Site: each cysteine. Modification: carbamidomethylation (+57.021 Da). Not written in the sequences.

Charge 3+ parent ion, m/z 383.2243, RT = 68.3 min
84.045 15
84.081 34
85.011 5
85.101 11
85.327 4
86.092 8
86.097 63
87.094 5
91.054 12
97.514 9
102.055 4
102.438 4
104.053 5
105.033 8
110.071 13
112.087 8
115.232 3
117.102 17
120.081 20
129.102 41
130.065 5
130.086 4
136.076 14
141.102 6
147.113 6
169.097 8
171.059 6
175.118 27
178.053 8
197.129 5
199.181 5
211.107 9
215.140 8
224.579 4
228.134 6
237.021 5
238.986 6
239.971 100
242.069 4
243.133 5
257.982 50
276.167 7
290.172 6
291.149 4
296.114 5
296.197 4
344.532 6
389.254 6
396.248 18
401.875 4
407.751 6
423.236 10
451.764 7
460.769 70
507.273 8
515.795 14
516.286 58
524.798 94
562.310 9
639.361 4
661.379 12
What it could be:
- VQEIVRFTR [0.99]
Modified residues: none; Elemental formula: C51H86N16O14; Intensity explained: 51%; Bonds covered: 7 of 8; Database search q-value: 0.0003; Protein match: Pseudouridylate synthase RPUSD4, mitochondrial (RPUSD4, Q96CM3); Location: 73-81; Precursor neutral mass: 1146.651 Da; Order taken from the database: I4-V5
Peak annotations:
84.05  E-18 immonium
86.10  L/I immonium
102.06  E immonium
112.09  R-17 immonium
120.08  F immonium
175.12  y1
211.11  b2-17
215.14  EI-28 internal
228.13  b2
243.13  EI internal
276.17  y2
290.17  y4^2+
396.25  y6^2+
423.24  y3
451.76  y7-18^2+
460.77  y7^2+
515.80  y8-18^2+
516.29  y8-17^2+
524.80  y8^2+
562.31  y4-17
661.38  y5-17

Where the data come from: The study's record names Homo sapiens and Mus musculus. The digesting enzyme was trypsin. These spectra were measured on Q Exactive.